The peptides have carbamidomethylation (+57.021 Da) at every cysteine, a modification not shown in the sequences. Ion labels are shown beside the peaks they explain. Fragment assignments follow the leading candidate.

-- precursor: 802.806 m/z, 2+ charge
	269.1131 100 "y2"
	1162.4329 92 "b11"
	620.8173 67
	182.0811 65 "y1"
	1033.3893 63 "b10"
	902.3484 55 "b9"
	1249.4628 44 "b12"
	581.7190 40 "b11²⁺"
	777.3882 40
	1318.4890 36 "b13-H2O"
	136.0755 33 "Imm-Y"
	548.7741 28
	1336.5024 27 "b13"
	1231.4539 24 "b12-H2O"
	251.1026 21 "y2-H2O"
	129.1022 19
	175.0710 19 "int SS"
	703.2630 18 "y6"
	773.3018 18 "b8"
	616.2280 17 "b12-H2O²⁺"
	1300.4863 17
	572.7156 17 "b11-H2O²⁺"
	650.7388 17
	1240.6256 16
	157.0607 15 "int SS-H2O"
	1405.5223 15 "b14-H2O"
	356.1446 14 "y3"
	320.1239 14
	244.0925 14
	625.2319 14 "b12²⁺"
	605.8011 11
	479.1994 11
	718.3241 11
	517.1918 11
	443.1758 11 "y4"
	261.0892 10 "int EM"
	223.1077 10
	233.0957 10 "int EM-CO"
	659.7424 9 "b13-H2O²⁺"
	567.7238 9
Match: STSSHGTDEMESSSY
Assignment confidence: 95%
Molecular formula: C62H93N17O31S
Monoisotopic mass: 1603.5944 Da
Share of listed intensity explained: 73%
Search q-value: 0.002
Protein match: PHD finger protein 6 (PHF6, Q8IWS0)
Location: 181-195
Measured neutral mass: 1603.597 Da
Cleavage: one end was not made by the enzyme
Order taken from the database: S1-D8

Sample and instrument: The sample was taken from Homo sapiens. The study examines how the E3 ubiquitin ligase SMURF2 regulates the RNA editing enzyme ADAR1p110 and its protein-protein interactions. Tagged ADAR1p110 or MYC-tagged proteins were immunoprecipitated from transduced HEK-293T cells and the co-purified proteins were identified by LC-MS/MS. Recorded for this sample: strain: HEK-293T; material: cells. Digestion: trypsin. Instrument = Q Exactive; fragmentation = HCD.